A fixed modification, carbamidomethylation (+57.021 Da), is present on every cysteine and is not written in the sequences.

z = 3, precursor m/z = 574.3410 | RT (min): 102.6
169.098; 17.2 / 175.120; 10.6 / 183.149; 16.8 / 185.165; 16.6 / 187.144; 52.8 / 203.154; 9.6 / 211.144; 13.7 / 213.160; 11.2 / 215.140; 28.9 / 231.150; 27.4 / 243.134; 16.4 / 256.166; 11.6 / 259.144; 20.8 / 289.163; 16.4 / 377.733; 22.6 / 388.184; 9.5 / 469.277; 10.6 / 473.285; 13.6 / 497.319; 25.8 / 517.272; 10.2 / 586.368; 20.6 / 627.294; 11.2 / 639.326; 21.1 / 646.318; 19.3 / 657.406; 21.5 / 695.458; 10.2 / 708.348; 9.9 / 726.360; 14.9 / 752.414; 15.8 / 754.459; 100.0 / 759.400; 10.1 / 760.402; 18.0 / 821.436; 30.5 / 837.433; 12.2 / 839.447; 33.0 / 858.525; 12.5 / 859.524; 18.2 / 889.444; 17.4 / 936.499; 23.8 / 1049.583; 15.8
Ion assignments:
* 175.120 = y(1)
* 256.166 = b(3)
* 377.733 = y(7)++
* 469.277 = b(6)
* 473.285 = y(4)
* 586.368 = y(5)
* 657.406 = y(6)
* 754.459 = y(7)
Sequence: AALAAAVAATGVPALVQAR 90%
PTMs: none; Elemental formula: C76H133N23O22; Intensity explained: 26%; Cleavages seen: 7 of 18; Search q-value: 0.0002; Order not fixed by the main ion series: A1-L3, V7-V12, V16-A18

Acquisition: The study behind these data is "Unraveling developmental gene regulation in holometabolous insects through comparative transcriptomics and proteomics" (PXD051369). This one is from Bombyx mori. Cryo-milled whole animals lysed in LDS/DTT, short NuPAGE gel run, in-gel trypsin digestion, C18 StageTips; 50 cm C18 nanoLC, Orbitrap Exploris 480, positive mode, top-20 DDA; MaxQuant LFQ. The sample: material: whole animal; time: egg, freshly laid (white); stage: egg. The protein sample was treated with trypsin for digestion. Fragment spectra were generated by HCD and measured on Orbitrap Exploris 480.